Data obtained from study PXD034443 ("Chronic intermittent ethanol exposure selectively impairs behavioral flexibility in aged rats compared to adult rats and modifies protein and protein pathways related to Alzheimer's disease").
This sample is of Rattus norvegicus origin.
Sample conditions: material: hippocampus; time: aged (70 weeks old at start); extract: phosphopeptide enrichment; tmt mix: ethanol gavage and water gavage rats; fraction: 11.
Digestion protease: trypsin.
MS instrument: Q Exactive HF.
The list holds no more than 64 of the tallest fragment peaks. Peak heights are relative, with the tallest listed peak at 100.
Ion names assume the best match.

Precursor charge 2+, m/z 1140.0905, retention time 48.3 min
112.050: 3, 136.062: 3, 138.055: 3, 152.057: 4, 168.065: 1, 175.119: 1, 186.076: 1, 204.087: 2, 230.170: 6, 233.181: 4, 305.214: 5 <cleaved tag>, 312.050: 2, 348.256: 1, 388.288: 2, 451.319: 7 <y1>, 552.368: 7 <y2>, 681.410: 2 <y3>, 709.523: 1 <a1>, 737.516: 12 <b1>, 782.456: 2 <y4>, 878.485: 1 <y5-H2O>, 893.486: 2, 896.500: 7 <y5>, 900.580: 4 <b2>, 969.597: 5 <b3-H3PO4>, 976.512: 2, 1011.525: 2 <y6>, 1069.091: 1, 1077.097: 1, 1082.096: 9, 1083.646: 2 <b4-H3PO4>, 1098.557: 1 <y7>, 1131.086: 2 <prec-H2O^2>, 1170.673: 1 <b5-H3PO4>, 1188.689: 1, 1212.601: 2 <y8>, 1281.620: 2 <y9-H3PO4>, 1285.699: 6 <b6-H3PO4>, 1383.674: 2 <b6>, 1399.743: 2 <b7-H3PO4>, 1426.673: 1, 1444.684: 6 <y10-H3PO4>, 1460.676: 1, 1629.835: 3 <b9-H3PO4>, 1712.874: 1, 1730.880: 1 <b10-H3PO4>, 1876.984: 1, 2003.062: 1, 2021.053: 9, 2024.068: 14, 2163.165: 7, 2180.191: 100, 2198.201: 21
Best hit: [+304.2071]-K[+304.2071]YS[+79.9663]NSDNTETK[+304.2071]
Posterior probability: 99%
Other possibilities: none found
Formula: C76[13C]21H159N18[15N]6O35P; Share of listed intensity explained: 30%; Bond coverage: 10 of 10; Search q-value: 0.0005; Source protein: G protein-coupled receptor 158 (Gpr158, A0A0A0MY13); Protein positions: 965-975